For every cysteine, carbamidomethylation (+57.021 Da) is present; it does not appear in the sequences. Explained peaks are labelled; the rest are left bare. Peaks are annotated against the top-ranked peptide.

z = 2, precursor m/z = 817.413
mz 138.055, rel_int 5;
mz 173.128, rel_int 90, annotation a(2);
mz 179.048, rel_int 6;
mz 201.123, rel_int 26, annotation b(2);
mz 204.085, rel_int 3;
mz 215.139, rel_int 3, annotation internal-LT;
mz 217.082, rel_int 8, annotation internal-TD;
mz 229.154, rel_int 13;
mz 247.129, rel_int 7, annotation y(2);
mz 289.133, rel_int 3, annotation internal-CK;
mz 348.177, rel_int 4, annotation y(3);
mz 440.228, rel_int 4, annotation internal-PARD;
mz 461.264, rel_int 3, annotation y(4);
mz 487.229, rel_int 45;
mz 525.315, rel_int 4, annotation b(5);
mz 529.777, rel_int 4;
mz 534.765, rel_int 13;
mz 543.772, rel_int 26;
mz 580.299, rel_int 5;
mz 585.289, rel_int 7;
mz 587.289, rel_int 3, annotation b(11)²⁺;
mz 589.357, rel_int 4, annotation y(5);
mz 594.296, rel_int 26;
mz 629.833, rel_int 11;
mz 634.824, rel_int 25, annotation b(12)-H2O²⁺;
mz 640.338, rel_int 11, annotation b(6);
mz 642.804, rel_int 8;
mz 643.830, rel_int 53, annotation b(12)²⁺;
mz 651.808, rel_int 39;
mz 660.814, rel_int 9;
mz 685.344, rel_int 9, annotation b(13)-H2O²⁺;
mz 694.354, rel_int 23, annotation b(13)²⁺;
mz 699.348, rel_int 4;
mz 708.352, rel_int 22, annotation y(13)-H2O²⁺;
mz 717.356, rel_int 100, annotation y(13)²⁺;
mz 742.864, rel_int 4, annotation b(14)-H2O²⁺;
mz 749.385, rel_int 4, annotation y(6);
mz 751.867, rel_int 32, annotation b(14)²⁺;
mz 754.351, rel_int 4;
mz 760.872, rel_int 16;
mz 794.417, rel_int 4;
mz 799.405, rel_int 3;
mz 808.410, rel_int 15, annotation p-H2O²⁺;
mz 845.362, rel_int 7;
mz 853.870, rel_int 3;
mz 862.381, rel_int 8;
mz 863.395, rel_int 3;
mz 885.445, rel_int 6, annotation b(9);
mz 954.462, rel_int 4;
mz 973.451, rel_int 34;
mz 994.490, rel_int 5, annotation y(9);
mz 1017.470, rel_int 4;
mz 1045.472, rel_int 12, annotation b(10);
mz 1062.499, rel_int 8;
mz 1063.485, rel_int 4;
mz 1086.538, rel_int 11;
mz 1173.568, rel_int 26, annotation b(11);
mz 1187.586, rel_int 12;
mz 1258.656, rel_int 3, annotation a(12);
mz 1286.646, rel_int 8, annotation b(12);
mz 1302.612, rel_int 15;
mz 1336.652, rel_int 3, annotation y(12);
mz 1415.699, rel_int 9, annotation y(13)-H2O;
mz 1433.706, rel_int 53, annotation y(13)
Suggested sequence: TVPARDGTSCKLTDL
Reliability: high
Also possible: -
Modifications: only the fixed ones
Formula: C67H116N20O25S
Theoretical neutral mass: 1632.8141 Da
Matched intensity: 62%
Bonds covered: 10 of 14
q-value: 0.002
Source protein: ADAMTS-like protein 2 (Adamtsl2, Q7TSK7)
Location: 162-176
Organism: Mus musculus

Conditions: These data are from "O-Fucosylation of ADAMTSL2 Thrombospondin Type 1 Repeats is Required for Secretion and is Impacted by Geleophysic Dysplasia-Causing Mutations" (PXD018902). This sample is of Mus musculus origin. Experimental condition: strain: HEK293T (expression host); material: purified recombinant ADAMTSL2-Myc-6xHis protein. Protein digestion was performed with chymotrypsin. MS/MS on Q Exactive, fragmentation by HCD.